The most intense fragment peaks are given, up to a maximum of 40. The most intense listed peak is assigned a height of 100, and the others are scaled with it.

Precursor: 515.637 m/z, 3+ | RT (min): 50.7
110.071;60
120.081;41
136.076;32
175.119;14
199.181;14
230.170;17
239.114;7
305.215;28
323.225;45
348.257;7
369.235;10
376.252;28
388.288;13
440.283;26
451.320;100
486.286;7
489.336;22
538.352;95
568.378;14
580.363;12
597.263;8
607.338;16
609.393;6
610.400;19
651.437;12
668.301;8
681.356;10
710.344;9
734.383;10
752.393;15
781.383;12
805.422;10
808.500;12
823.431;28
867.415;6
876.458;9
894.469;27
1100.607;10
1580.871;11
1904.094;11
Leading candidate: LLDTHTAAALSK(tmtpro) - confident
PTMs: a TMTpro tag on K12
Chemical formula: C62[13C]7H118N16[15N]2O21
Theoretical neutral mass: 1543.8894 Da
Backbone bonds with an ion: 6 of 11
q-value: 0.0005
From protein: NADH:ubiquinone oxidoreductase subunit V3 (Ndufv3, G3V644)
Taxon: Rattus norvegicus
Measured neutral mass: 1543.889 Da
Order not fixed by the main ion series: L1-T6
Matched peaks: 110.071 imm. H, 199.181 a2+, 239.114 internal TH, 305.215 whole tag, 451.320 y1+, 538.352 y2+, 651.437 y3+, 681.356 b6+, 734.383 b7-H2O+, 752.393 b7+, 805.422 b8-H2O+, 823.431 b8+, 876.458 b9-H2O+, 894.469 b9+

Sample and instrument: Species: Rattus norvegicus. Sample conditions: material: hippocampus; time: young adult (8 weeks old at start); tmt mix: ethanol gavage and water gavage rats; fraction: 2. Digest: trypsin. Acquisition was done on Q Exactive HF.